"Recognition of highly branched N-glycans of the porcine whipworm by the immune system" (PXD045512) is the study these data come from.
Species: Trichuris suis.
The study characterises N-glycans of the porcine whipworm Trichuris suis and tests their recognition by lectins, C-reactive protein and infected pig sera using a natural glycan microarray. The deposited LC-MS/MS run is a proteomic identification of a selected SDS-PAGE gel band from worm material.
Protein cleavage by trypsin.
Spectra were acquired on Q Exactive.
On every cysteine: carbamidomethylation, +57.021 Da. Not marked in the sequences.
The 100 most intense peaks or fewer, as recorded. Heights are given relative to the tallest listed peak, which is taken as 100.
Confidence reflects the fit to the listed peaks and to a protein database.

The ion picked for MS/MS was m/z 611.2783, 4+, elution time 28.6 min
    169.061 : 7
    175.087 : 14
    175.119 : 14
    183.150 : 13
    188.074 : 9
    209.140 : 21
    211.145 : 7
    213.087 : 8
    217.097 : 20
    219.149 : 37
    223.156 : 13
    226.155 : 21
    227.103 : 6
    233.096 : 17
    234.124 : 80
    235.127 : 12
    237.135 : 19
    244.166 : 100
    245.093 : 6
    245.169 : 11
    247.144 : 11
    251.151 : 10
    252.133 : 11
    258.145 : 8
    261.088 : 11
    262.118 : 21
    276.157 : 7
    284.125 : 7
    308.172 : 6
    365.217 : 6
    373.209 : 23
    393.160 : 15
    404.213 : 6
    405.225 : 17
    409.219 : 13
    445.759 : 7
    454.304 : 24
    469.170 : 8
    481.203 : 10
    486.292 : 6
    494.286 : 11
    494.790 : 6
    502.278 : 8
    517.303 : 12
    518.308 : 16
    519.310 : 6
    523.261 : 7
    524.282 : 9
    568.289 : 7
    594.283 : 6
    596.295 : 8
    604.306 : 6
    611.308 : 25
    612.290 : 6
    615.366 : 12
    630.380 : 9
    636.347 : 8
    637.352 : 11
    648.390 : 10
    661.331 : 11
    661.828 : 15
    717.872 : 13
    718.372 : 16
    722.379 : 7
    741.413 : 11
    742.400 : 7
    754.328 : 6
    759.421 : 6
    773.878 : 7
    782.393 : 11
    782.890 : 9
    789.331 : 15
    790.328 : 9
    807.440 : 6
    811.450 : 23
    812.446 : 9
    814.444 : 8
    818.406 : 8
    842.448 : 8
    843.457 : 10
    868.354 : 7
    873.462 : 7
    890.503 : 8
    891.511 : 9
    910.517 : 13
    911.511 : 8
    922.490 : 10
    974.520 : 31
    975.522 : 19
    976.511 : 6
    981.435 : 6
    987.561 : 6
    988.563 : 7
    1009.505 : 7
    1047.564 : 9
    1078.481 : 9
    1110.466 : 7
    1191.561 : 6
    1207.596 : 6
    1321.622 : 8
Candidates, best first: {"NFMEGDNAEINCHVYGHPLPK": 0.99}
PTMs: only the fixed ones; Molecular formula: C106H156N30O33S2; Calculated mass: 2441.0892 Da; Precursor error: -2.1 ppm; Share of listed intensity explained: 37%; Bond coverage: 12 of 20; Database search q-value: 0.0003; Precursor neutral mass: 2441.084 Da
Identified fragments:
y2-H2O: 226.155
a2: 234.124
a2 M+1: 235.127
y2: 244.166
b2-NH3: 245.093
y2 M+1: 245.169
b2: 262.118
b3: 393.160
GHPL internal: 405.225
y4: 454.304
y10 2+: 604.306
y6: 648.390
y11 2+: 661.331
y11 2+ M+1: 661.828
y12 2+: 717.872
y12 2+ M+1: 718.372
y13-NH3 2+: 773.878
y13 2+: 782.393
y13 2+ M+1: 782.890
y7: 811.450
y7 M+1: 812.446
y8: 910.517
y9: 1047.564
y10: 1207.596